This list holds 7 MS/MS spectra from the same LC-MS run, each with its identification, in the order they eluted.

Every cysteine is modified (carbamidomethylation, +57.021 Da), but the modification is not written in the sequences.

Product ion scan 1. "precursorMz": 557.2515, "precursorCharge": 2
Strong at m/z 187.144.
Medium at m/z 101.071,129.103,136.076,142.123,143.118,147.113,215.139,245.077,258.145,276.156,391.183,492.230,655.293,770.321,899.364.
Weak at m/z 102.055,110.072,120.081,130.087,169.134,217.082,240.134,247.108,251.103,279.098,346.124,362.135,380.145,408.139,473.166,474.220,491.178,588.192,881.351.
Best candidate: TIEDYTDEK
ID confidence: confident, 99%
Not ruled out: none close
From protein: Interleukin-1 receptor-associated kinase 4 (Irak4, Q8R4K2); Position in protein: 409-417
Fragment matches: y1 at 147.11; y2 at 276.16; y3 at 391.18; y4 at 492.23; y5 at 655.29; y6 at 770.32; y7 at 899.36; b2 at 215.14; y1-H2O at 129.10; y1-NH3 at 130.09; y2-H2O at 258.15; y4-H2O at 474.22; y7-H2O at 881.35; a2 at 187.14; int TD at 217.08; int ED at 245.08; int DY-CO at 251.10; int DY at 279.10; int TDE at 346.12; int DYT-H2O at 362.14; int DYT at 380.15; int EDY at 408.14; Imm-E at 102.06; Imm-Y at 136.08

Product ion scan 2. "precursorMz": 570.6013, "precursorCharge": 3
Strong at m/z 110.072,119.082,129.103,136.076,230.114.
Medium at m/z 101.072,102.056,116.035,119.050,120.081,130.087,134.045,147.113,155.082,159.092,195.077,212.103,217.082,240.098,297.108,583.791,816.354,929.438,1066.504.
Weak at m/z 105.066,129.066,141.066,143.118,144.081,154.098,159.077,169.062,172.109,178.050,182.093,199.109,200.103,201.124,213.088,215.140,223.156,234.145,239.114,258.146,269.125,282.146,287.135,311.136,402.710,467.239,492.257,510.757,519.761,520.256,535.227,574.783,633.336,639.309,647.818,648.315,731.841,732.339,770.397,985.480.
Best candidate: TQQASQHIRFSEYD
ID confidence: fairly confident, 90%
Not ruled out: none close
From protein: La-related protein 7 (Larp7, Q05CL8); Position in protein: 557-570
Fragment matches: y1 at 134.05; y2 at 297.11; y6 at 816.35; y7 at 929.44; y8 at 1066.50; b2 at 230.11; y1-H2O at 116.04; y12-H2O++ at 731.84; y12-NH3++ at 732.34; b2-H2O at 212.10; b2-NH3 at 213.09; int AS-H2O at 141.07; int AS at 159.08; int QA-CO at 172.11; int QA at 200.10; int SE at 217.08; int QAS-H2O at 269.13; int QAS at 287.14; int RFSE at 520.26; Imm-Q at 101.07; Imm-E at 102.06; Imm-H at 110.07; Imm-F at 120.08; Imm-Y at 136.08

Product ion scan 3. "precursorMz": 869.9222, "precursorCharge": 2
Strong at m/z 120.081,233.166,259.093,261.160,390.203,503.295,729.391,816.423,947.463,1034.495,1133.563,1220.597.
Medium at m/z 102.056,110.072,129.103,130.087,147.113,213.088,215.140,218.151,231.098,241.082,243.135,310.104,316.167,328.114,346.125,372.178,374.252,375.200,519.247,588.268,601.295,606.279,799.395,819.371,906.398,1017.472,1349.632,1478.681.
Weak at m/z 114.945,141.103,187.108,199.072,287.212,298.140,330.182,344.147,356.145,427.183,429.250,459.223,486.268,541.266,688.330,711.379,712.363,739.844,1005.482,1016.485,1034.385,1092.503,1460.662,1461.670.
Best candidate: FLEESVSMSPEERAK
ID confidence: confident, 99%
Not ruled out: none close
Fragment matches: y1 at 147.11; y2 at 218.15; y3 at 374.25; y4 at 503.30; y6 at 729.39; y7 at 816.42; y8 at 947.46; y9 at 1034.50; y10 at 1133.56; y11 at 1220.60; y12 at 1349.63; y13 at 1478.68; y13++ at 739.84; b2 at 261.16; b3 at 390.20; b4 at 519.25; b5 at 606.28; y1-H2O at 129.10; y1-NH3 at 130.09; y4-NH3 at 486.27; y6-H2O at 711.38; y6-NH3 at 712.36; y7-NH3 at 799.40; y9-H2O at 1016.49; y9-NH3 at 1017.47; y13-H2O at 1460.66; b5-H2O at 588.27; a2 at 233.17; int SV at 187.11; int LE-CO at 215.14; int EE-CO at 231.10; int EE-H2O at 241.08; int LE at 243.14; int EE at 259.09; int EES-H2O at 328.11; int EES at 346.13; int PEE at 356.15; int LEE at 372.18; Imm-E at 102.06; Imm-F at 120.08; y13-H2O 13C at 1461.67

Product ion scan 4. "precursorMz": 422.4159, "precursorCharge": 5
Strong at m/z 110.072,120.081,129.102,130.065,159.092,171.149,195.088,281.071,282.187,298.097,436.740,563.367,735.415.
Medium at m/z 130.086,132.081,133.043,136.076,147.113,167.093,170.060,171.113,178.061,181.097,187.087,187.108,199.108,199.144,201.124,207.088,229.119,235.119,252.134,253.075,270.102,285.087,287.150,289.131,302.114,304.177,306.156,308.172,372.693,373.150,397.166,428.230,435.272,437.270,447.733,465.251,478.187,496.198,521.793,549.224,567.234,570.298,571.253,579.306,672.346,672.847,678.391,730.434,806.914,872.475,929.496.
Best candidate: VVCHPTAWDLGHGDFRIK
ID confidence: confident, 99%
Not ruled out: none close
From protein: Angiotensin-converting enzyme 2 (Ace2, Q8R0I0); Position in protein: 342-359
Fragment matches: y1 at 147.11; y4 at 563.37; y4++ at 282.19; y5 at 678.39; y6 at 735.42; y7 at 872.48; y7++ at 436.74; y8 at 929.50; y8++ at 465.25; y9++ at 521.79; y10++ at 579.31; y11++ at 672.35; y14++ at 806.91; b2 at 199.14; y1-H2O at 129.10; y1-NH3 at 130.09; y7-NH3++ at 428.23; y10-H2O++ at 570.30; a2 at 171.15; int GH-CO at 167.09; int LG at 171.11; int PT-H2O at 181.10; int GH at 195.09; int PT at 199.11; int DL-CO at 201.12; int DL at 229.12; int HP at 235.12; int CH-CO at 270.10; int CH at 298.10; int WD at 302.11; int FR at 304.18; int LGH at 308.17; int AWD at 373.15; int VCH at 397.17; int CHPT at 496.20; int PTAWD at 571.25; Imm-H at 110.07; Imm-F at 120.08; Imm-C(cam) at 133.04; Imm-W at 159.09; y11++ 13C at 672.85

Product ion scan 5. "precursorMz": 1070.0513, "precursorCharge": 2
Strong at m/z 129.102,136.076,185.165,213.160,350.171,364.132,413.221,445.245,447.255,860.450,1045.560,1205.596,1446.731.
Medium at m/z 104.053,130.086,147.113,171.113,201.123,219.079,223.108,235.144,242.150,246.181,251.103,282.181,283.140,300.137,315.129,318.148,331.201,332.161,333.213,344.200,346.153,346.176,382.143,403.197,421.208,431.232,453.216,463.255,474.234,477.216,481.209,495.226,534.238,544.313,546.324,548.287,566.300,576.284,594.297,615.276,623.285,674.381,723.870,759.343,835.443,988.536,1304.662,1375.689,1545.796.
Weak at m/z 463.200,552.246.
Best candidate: LVMSYVAAVCGKGEQVNSVK
ID confidence: confident, 99%
Not ruled out: none close
From protein: Unconventional myosin-Ia (Myo1a, O88329); Position in protein: 113-132
Fragment matches: y1 at 147.11; y2 at 246.18; y3 at 333.21; y4 at 447.26; y5 at 546.32; y6 at 674.38; y8 at 860.45; y9 at 988.54; y10 at 1045.56; y11 at 1205.60; y12 at 1304.66; y13 at 1375.69; y14 at 1446.73; y14++ at 723.87; y15 at 1545.80; b2 at 213.16; b3 at 344.20; b4 at 431.23; b5 at 594.30; b8 at 835.44; y1-H2O at 129.10; y1-NH3 at 130.09; b4-H2O at 413.22; b5-H2O at 576.28; a2 at 185.17; a5 at 566.30; int VA at 171.11; int MS at 219.08; int SY-CO at 223.11; int VAA at 242.15; int SY at 251.10; int VMS-H2O at 300.14; int GEQ at 315.13; int VMS at 318.15; int SYV-H2O at 332.16; int CGK at 346.15; int SYV at 350.17; int MSY-H2O at 364.13; int MSY at 382.14; int SYVA at 421.21; int VMSY at 481.21; Imm-M at 104.05; Imm-Y at 136.08

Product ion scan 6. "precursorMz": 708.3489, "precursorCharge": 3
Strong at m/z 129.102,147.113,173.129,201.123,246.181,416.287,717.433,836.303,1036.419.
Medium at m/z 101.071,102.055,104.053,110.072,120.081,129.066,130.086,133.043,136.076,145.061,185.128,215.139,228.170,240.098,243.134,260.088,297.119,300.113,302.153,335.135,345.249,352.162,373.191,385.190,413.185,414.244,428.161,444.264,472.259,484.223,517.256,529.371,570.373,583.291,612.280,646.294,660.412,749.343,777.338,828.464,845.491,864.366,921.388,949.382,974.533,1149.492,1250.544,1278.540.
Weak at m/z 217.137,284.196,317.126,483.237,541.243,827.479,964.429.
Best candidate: SICREMSGDLEQGMLAVVK
ID confidence: confident, 99%
Not ruled out: none close
From protein: Annexin A11 (Anxa11, P97384); Position in protein: 407-425
Fragment matches: y1 at 147.11; y2 at 246.18; y3 at 345.25; y3++ at 173.13; y4 at 416.29; y5 at 529.37; y6 at 660.41; y7 at 717.43; y8 at 845.49; y9 at 974.53; b2 at 201.12; b4 at 517.26; b5 at 646.29; b6 at 777.34; b7 at 864.37; b8 at 921.39; b9 at 1036.42; b10 at 1149.49; b11 at 1278.54; y1-H2O at 129.10; y1-NH3 at 130.09; y2-H2O at 228.17; y8-NH3 at 828.46; a6 at 749.34; a11 at 1250.54; int SG at 145.06; int LA at 185.13; int LE-CO at 215.14; int LE at 243.13; int SGD at 260.09; int LAV at 284.20; int GML at 302.15; int QGM at 317.13; int GMLA at 373.19; Imm-Q at 101.07; Imm-E at 102.06; Imm-M at 104.05; Imm-C(cam) at 133.04

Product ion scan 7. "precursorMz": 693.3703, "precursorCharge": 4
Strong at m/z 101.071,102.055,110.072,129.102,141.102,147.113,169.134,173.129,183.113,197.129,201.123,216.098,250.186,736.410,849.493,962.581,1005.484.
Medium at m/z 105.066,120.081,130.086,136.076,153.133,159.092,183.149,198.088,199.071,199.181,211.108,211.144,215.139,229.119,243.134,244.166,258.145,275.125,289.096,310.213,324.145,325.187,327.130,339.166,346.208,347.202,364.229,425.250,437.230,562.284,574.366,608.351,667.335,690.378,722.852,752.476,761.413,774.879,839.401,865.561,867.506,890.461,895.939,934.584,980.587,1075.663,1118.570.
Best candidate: EVAGLRQLLLESQSQLDEAKSEAQK
ID confidence: confident, 99%
Not ruled out: none close
From protein: Ribosome-binding protein 1 (Rrbp1, Q99PL5); Position in protein: 1421-1445
Fragment matches: y1 at 147.11; y3 at 346.21; y5 at 562.28; y6 at 690.38; y7 at 761.41; y8 at 890.46; y9 at 1005.48; y10 at 1118.57; y12++ at 667.34; y14++ at 774.88; y15++ at 839.40; y16++ at 895.94; b2 at 229.12; b8 at 867.51; b9 at 980.59; y1-H2O at 129.10; y1-NH3 at 130.09; y2-NH3 at 258.15; y13-NH3++ at 722.85; b2-H2O at 211.11; b4-H2O at 339.17; b6-H2O at 608.35; b7-H2O at 736.41; b8-H2O at 849.49; b8-H2O++ at 425.25; b9-H2O at 962.58; b10-H2O at 1075.66; a1 at 102.06; a2 at 201.12; int SQ-H2O at 198.09; int LE-CO at 215.14; int SQ at 216.10; int LE at 243.13; Imm-Q at 101.07

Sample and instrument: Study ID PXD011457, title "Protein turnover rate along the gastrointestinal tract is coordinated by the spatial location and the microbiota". The sample derives from Mus musculus. Digestion protease: trypsin. Fragmentation was done with HCD.